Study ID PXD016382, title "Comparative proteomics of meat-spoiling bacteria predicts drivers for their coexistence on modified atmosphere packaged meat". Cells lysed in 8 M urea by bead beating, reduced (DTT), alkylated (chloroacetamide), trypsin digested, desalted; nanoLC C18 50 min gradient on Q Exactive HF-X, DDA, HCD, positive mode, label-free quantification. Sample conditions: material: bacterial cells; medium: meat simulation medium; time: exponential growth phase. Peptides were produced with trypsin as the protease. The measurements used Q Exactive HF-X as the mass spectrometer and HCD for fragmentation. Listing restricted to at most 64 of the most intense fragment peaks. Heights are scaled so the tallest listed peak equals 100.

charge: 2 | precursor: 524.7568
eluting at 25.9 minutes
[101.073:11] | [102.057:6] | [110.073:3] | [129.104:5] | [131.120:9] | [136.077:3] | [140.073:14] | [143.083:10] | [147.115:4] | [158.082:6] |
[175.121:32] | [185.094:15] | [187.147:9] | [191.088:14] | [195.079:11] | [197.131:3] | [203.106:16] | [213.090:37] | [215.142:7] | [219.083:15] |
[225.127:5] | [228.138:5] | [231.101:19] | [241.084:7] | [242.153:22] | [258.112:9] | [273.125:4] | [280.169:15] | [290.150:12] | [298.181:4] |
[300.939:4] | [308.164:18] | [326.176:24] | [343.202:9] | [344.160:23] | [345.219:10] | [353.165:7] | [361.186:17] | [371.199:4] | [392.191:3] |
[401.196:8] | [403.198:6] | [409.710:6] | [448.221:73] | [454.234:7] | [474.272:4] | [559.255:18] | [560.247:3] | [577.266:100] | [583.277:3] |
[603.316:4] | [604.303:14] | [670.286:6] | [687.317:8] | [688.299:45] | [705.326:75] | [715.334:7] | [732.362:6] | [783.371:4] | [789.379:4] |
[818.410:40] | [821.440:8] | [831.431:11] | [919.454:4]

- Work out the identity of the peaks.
  imm. Q 101.073
a1 102.057
y1 175.121
internal TL-CO 187.147
internal TL-H2O 197.131
a2 203.106
b2-H2O 213.090
internal TL 215.142
b2 231.101
internal LQ 242.153
internal QE 258.112
y2-NH3 273.125
y2 290.150
b3-H2O 326.176
internal TLQ 343.202
y3-NH3 344.160
y6²⁺ 353.165
y3 361.186
internal LQE 371.199
y7-NH3²⁺ 401.196
y7²⁺ 409.710
y4 448.221
b4-H2O 454.234
y5-H2O 559.255
y5 577.266
b5-H2O 583.277
y6-H2O 687.317
y6-NH3 688.299
y6 705.326
y7 818.410
y8 919.454

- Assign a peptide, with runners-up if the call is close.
  ETLQESADR, probability 0.99

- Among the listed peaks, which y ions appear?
  y1, y2, y3, y4, y5, y6, y7 and y8.

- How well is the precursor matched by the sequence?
  A theoretical m/z of 524.7489 puts the error at +15.0 ppm.

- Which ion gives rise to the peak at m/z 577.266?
  The signal at m/z 577.266 corresponds to y5, namely the last 5 residues (ESADR), charge 1+.